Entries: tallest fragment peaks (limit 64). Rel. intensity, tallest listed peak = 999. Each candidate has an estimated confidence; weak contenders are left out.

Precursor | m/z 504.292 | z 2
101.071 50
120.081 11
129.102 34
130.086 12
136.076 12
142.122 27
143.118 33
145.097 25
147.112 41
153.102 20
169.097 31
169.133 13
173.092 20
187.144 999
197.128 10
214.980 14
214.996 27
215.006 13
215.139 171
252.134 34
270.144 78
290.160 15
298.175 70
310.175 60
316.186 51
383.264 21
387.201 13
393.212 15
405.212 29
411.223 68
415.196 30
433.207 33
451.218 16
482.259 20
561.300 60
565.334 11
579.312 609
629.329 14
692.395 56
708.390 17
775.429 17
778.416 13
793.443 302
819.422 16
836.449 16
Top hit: TITIPATYK (confident)
Chemical formula: C47H78N10O14 | Matched intensity: 88% | Cleavages seen: 7 of 8 | Observed mass: 1006.569 Da | Stretches of unproven order: T1-I2
Identified fragments: 187.144 is a2+ | 579.312 is y5+ | 793.443 is y7+ | 215.139 is b2+ | 270.144 is int. PAT | 298.175 is b3-H2O+ | 411.223 is y3+ | 561.300 is y5-H2O+ | 310.175 is y2+ | 692.395 is y6+ | 316.186 is b3+ | 147.112 is y1+ | 252.134 is int. PAT-H2O | 129.102 is y1-H2O+ | 433.207 is int. PATY | 169.097 is int. PA | 145.097 is int. AT-CO | 482.259 is y4+ | 173.092 is int. AT | 775.429 is y7-H2O+ | 290.160 is y5++ | 393.212 is y3-H2O+ | 136.076 is Y immonium | 130.086 is y1-NH3+ | 197.128 is b2-H2O+

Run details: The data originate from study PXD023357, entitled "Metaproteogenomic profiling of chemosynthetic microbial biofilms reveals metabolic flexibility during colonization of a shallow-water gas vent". Sample conditions: organism: microbial mat metagenome (Epsilon- and Gammaproteobacteria); material: filamentous microbial biofilm; setting: shallow-water marine gas vent, about 3 m depth; extract: total protein, Laemmli buffer and urea, in-gel trypsin digest; method: label-free nanoLC-MS/MS, C18, Q Exactive HF, data-dependent acquisition. The peptides result from digestion with trypsin.